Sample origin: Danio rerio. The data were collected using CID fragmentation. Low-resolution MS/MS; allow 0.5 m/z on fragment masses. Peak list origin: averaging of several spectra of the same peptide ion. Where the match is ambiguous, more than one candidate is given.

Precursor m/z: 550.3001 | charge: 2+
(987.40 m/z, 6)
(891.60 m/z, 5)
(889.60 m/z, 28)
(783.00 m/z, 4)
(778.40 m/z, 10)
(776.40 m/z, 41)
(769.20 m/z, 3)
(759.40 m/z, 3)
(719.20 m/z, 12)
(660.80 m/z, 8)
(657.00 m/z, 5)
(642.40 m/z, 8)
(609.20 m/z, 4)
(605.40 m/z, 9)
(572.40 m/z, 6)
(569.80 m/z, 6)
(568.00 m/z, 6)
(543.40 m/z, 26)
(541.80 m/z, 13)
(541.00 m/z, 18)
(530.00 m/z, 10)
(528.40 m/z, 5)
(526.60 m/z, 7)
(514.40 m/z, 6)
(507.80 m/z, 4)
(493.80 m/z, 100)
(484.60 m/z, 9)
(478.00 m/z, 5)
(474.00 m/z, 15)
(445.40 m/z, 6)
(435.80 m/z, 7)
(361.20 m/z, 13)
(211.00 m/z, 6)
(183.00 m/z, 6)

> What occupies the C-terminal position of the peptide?
R, arginine.

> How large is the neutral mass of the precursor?
Neutral mass = 2 × (m/z − 1.00728) = 1098.586 Da.

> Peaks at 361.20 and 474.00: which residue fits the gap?
Gap of 112.80 observed, consistent with residue mass 113.08 for leucine or isoleucine (L/I).

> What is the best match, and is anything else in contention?
IPLGNMLGER, probability 0.99

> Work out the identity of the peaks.
y_3 (361.20), y_4 (474.00), y_5 (605.40), y_6 (719.20), y_7 (776.40), y_8 (889.60), y_8^2 (445.40), y_9^2 (493.80), b_2 (211.00), y_7-NH3 (759.40), b_6-NH3 (609.20), b_8-H2O (778.40), a_2 (183.00), p-H2O^2 (541.00)